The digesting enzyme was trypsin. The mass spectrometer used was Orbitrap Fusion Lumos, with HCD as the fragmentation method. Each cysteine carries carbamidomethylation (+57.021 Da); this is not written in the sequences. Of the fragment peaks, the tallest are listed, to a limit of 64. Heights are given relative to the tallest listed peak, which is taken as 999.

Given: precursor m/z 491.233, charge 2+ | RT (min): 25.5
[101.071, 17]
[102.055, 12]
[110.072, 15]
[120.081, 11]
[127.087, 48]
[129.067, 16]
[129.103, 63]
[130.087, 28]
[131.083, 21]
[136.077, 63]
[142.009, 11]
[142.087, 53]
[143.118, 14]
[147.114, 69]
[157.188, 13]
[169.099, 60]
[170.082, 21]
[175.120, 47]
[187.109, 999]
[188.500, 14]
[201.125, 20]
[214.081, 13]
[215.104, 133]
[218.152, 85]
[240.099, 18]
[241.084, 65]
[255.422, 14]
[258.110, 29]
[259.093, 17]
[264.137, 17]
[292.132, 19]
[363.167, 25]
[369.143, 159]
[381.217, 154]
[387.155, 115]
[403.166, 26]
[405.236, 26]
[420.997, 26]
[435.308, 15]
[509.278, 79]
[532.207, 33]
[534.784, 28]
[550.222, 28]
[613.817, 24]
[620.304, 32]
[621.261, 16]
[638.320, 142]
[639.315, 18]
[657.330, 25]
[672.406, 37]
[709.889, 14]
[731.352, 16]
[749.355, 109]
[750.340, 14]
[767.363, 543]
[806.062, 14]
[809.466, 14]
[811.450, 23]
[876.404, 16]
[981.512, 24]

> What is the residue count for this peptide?
Number of residues: 8.

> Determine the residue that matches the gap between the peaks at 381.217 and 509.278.
The peaks are 128.061 apart, matching glutamine (Q) with residue mass 128.059.

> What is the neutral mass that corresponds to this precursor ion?
With 1.00728 as the proton mass, (m/z − 1.00728) × 2 = 980.451 Da.

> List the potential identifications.
DVEEQYAK (99%)

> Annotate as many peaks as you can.
imm(Q) = 101.071, imm(E) = 102.055, y1-H2O = 129.103, y1-NH3 = 130.087, imm(Y) = 136.077, y1 = 147.114, a2 = 187.109, y2-NH3 = 201.125, b2 = 215.104, y2 = 218.152, int EQ-H2O = 240.099, int EE-H2O = 241.084, int EQ = 258.110, int EE = 259.093, int QY-CO = 264.137, int QY = 292.132, int QYA = 363.167, int EEQ-H2O = 369.143, y3 = 381.217, int EEQ = 387.155, y4 = 509.278, int EEQY = 550.222, y5-H2O = 620.304, y5 = 638.320, y6-H2O = 749.355, y6-NH3 = 750.340, y6 = 767.363

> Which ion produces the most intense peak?
The ion at m/z 187.109 is a2, corresponding to the first 2 residues (DV), charge 1+, minus CO.

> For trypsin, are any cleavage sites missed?
It has none.